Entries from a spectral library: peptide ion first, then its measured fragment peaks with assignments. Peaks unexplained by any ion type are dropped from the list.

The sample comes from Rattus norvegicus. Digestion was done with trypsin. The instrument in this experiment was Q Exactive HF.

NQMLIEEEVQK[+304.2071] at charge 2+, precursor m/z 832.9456
215.114	24 a2,
217.137	43 int. ML-28,
226.082	196 b2-17,
243.109	1000 b2,
245.132	67 int. ML,
259.092	29 int. EE,
260.106	22 int. QM,
305.214	84 tag ion,
346.154	38 a3,
356.139	27 b3-18,
357.123	146 b3-17,
373.191	29 int. QML,
374.149	779 b3,
388.135	34 int. EEE,
451.320	445 y1,
459.238	34 a4,
470.207	93 b4-17,
487.233	269 b4,
501.220	23 int. IEEE,
561.369	55 y2-18,
562.352	141 y2-17,
579.379	490 y2,
583.291	23 b5-17,
600.319	45 b5,
678.447	383 y3,
729.360	24 b6,
789.480	48 y4-18,
807.490	277 y4,
918.522	57 y5-18,
936.532	316 y5,
1048.549	33 y6-17,
1065.575	555 y6,
1160.649	27 y7-18,
1178.659	344 y7,
1291.744	133 y8,
1422.784	52 y9
Reliability: 0.99

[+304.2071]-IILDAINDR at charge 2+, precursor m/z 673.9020
158.092	32 y1-17,
175.119	258 y1,
305.215	149 tag ion,
387.162	36 y3-17,
390.304	100 a1,
418.299	280 b1,
531.382	61 b2,
588.310	420 y5,
703.338	34 y6,
759.494	160 b4,
816.421	42 y7,
830.531	111 b5,
929.505	116 y8,
943.615	29 b6,
1346.797	1000 parent
Reliability: 0.99

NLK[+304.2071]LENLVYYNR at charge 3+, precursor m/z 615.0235
136.076	177 immonium Y,
175.119	200 y1,
200.139	751 a2,
211.108	118 b2-17,
215.139	50 int. LE-28,
226.082	49 int. EN-18,
228.134	335 b2,
243.134	86 int. LE,
244.093	83 int. EN,
272.135	115 y2-17,
289.162	53 y2,
305.215	586 tag ion,
327.203	56 int. NLV,
357.177	121 int. LEN,
435.199	65 y3-17,
452.226	151 y3,
518.399	43 int. LK[+304.2071]-28,
546.393	223 int. LK[+304.2071],
598.262	96 y4-17,
642.428	62 b3-18,
643.410	212 b3-17,
660.437	926 b3,
675.436	105 int. K[+304.2071]LE,
714.357	733 y5,
789.479	94 int. K[+304.2071]LEN,
827.441	362 y6,
902.563	98 b5,
924.458	103 y7-17,
941.484	1000 y7,
999.580	43 b6-17,
1052.516	86 y8-18,
1053.504	86 y8-17,
1070.527	529 y8,
1183.611	319 y9,
1615.913	231 y10
Reliability: 0.90

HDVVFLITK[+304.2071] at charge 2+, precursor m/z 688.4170
110.071	1000 immonium H,
120.081	570 immonium F,
226.119	114 b4(2+),
253.093	359 b2,
305.215	345 tag ion,
334.151	165 b3-18,
352.162	308 b3,
451.320	505 y1,
552.368	427 y2,
598.299	187 b5,
665.453	337 y3,
711.385	181 b6,
778.537	260 y4,
824.469	81 b7,
925.605	364 y5,
1024.675	198 y6
Reliability: 0.99

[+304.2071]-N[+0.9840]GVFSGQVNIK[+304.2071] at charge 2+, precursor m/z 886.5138
120.081	39 immonium F,
305.214	68 tag ion,
327.203	29 int. VNI,
420.241	155 b1,
451.320	262 y1,
477.263	70 b2,
548.336	93 a3,
564.404	102 y2,
576.331	176 b3,
678.447	204 y3,
695.406	29 a4,
723.400	151 b4,
777.516	100 y4,
810.432	89 b5,
867.453	64 b6,
877.509	45 parent-18(2+),
905.575	26 y5,
962.596	89 y6,
967.518	57 a7,
995.512	228 b7,
1049.629	91 y7,
1066.586	30 a8,
1094.581	165 b8,
1196.695	108 y8,
1208.623	210 b9,
1293.713	29 a10,
1321.708	129 b10,
1352.787	99 y10,
1772.020	1000 parent
Reliability: 0.99